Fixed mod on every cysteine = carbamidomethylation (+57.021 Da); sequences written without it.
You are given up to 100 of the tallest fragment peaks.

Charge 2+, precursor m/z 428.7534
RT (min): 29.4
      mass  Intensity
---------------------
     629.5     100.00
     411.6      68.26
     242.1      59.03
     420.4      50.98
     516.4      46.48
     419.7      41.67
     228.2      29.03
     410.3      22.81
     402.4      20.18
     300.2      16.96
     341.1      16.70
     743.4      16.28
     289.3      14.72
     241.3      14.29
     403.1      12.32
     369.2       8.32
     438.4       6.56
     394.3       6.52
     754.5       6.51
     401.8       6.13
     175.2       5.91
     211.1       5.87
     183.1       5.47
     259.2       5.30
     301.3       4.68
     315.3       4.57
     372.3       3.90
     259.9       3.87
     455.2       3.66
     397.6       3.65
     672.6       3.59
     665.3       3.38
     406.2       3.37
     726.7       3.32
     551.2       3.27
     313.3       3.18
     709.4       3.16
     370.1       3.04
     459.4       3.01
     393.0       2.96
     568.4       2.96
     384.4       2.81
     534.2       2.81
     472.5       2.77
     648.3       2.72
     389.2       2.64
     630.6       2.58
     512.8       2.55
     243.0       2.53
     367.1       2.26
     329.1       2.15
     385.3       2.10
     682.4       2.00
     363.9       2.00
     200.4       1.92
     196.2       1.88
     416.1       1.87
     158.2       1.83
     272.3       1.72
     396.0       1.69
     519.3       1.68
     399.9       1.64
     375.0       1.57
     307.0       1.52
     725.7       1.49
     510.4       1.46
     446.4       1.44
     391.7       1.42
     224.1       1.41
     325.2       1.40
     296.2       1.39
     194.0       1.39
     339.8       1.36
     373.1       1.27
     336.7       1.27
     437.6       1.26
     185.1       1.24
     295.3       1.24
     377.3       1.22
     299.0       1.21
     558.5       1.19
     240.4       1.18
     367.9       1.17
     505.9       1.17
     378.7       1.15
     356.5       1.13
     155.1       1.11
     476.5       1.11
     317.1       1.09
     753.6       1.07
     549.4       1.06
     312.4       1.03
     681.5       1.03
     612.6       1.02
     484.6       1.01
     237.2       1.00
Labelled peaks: 175.2 [y1], 289.3 [y2], 402.4 [y3], 516.4 [y4], 629.5 [y5], 315.3 [y5++], 743.4 [y6], 372.3 [y6++], 228.2 [b2], 568.4 [b5], 682.4 [b6], 384.4 [y3-H2O], 211.1 [b2-NH3], 438.4 [b4-NH3], 313.3 [a3], 419.7 [parent-H2O++], 630.6 [y5 isotope]
Hits:
* LNLNLNR - secure
Elemental formula: C36H65N13O11
Error: -0.5 ppm
Share of listed intensity explained: 42%
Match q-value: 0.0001

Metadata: Sample organism: Verticillium longisporum. Recorded for this sample: strain: Vl43; material: culture supernatant (exoproteome); medium: simulated xylem medium; time: 4 days in test medium after 4 days pre-culture. Enzyme: trypsin. Mass spectrometer LTQ Orbitrap Velos, fragmentation CID. Fragments were measured at unit resolution, so match them within 0.5 m/z.